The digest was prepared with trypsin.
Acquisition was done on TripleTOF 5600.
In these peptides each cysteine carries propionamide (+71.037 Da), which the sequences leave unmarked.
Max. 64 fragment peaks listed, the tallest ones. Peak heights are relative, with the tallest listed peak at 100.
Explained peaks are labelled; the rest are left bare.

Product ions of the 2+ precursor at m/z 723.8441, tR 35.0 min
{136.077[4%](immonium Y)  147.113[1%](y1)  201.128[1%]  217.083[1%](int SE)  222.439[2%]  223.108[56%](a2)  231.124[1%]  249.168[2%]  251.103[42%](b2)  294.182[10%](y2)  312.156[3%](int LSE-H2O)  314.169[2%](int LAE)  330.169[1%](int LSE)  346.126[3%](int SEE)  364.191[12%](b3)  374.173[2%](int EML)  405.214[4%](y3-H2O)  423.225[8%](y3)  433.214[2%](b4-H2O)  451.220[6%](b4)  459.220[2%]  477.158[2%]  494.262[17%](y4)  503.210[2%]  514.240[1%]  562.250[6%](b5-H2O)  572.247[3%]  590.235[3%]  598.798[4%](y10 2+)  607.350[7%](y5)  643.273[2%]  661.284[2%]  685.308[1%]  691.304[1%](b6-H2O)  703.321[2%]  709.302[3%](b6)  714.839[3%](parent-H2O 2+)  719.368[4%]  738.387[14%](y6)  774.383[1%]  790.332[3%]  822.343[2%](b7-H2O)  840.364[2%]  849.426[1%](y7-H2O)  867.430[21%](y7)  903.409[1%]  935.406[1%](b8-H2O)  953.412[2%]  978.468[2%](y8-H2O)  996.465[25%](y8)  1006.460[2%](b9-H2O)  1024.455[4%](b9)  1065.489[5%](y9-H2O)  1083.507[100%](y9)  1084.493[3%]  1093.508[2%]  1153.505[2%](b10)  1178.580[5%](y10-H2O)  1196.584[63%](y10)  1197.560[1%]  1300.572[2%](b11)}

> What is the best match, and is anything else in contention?
  SYLSEEMLAEFK: 0.99

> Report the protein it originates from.
Troponin C, skeletal muscle (tnnc2.2, A0A8C4NRD4), residues 10 to 21.